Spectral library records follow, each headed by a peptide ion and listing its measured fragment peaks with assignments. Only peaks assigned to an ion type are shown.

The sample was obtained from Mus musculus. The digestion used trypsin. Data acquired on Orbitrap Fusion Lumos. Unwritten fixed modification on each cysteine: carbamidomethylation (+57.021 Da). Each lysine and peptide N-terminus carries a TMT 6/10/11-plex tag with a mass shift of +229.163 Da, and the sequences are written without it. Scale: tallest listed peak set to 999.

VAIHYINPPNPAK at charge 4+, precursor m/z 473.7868
325.714 | 999 <b4 2+>
230.171 | 845 <cleaved tag>
376.277 | 766 <y1>
513.361 | 744 <b3>
544.367 | 552 <y3>
407.246 | 548 <b5 2+>
447.314 | 520 <y2>
136.076 | 491 <immonium Y>
520.810 | 473 <b7 2+>
650.421 | 463 <b4>
400.277 | 323 <b2>
272.687 | 212 <y3 2+>
463.788 | 127 <b6 2+>
309.157 | 126 <internal NPP>
813.486 | 125 <b5>
485.365 | 72 <a3>
622.427 | 66 <a4>
1040.611 | 49 <b7>
391.199 | 46 <internal YIN>
359.251 | 45 <y1-NH3>
Probability: 99%

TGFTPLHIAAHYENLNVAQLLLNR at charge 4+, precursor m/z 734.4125
846.494 | 999 <b6>
827.512 | 805 <y7>
636.357 | 759 <b4>
492.281 | 758 <b7 2+>
619.860 | 542 <b10 2+>
584.341 | 531 <b9 2+>
756.475 | 522 <y6>
136.076 | 479 <immonium Y>
628.416 | 477 <y5>
515.331 | 434 <y4>
535.309 | 304 <b3>
594.980 | 300 <b14 3+ iso1>
230.171 | 298 <cleaved tag>
891.464 | 293 <b14 2+>
175.119 | 284 <y1>
548.823 | 281 <b8 2+>
818.500 | 257 <a6>
688.390 | 253 <b11 2+>
926.581 | 250 <y8>
1040.624 | 235 <y9>
402.247 | 225 <y3>
594.645 | 220 <b14 3+>
983.553 | 220 <b7>
618.346 | 204 <b4-H2O>
200.103 | 197 <internal AQ>
556.631 | 195 <b13 3+>
272.136 | 194 <y2-NH3>
834.945 | 169 <b13 2+ iso1>
1238.715 | 163 <b10>
313.188 | 161 <internal AQL>
739.449 | 152 <y6-NH3>
280.141 | 149 <internal AAH>
834.443 | 144 <b13 2+>
1005.528 | 135 <b16 2+ iso1>
1167.675 | 135 <b9>
301.130 | 131 <internal HY>
459.262 | 129 <b11 3+>
289.162 | 120 <y2>
608.362 | 115 <a4>
228.135 | 112 <internal NL>
385.220 | 109 <y3-NH3>
393.225 | 108 <internal HIAA>
770.424 | 106 <b12 2+ iso1>
1096.638 | 104 <b8>
388.240 | 100 <b2>
507.314 | 98 <a3>
1005.029 | 96 <b16 2+>
769.922 | 95 <b12 2+>
407.157 | 90 <internal YEN>
223.156 | 89 <internal LH-CO>
120.081 | 85 <immonium F>
810.486 | 81 <y7-NH3>
199.181 | 79 <internal LL-CO>
227.176 | 76 <internal LL>
242.150 | 72 <internal QL>
209.104 | 71 <internal AH>
200.140 | 67 <internal NL-CO>
251.151 | 65 <internal LH>
355.235 | 64 <internal QLL>
544.217 | 63 <internal HYEN>
331.219 | 62 <b1>
273.135 | 58 <internal HY-CO>
955.559 | 57 <a7>
426.272 | 56 <internal AQLL>
443.204 | 53 <internal AAHY>
158.093 | 49 <y1-NH3>
299.172 | 49 <internal VAQ>
372.168 | 49 <internal AHY>
Probability: 99%